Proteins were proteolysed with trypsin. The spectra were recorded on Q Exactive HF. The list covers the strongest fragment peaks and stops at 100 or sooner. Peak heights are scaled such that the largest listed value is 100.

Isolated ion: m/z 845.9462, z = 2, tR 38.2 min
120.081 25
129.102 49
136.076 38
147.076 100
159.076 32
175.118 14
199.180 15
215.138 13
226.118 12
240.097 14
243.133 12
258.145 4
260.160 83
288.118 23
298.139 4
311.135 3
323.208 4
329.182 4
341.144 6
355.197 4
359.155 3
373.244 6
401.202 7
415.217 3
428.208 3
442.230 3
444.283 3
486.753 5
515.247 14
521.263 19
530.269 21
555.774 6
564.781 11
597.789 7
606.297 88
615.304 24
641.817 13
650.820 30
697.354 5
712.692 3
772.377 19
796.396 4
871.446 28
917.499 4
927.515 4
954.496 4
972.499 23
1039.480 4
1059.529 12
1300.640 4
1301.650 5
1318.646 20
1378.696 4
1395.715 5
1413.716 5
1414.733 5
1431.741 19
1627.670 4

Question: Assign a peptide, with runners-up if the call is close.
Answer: SAELNKEVTSSTALIQ (0.99)

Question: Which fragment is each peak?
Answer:
147.076	y1
260.160	y2
159.076	b2
650.820	b13-H2O++
871.446	b8
615.304	b12-H2O++
288.118	b3
972.499	b9
530.269	b10++
1318.646	b13
1431.741	b14
772.377	b7
521.263	b10-H2O++
515.247	b5
243.133	y2-NH3
1059.529	b10
564.781	b11-H2O++
401.202	b4
373.244	y3
486.753	b9++
1413.716	b14-H2O
1301.650	b13-H2O iso1
954.496	b9-H2O
1300.640	b13-H2O
258.145	KE internal
444.283	y4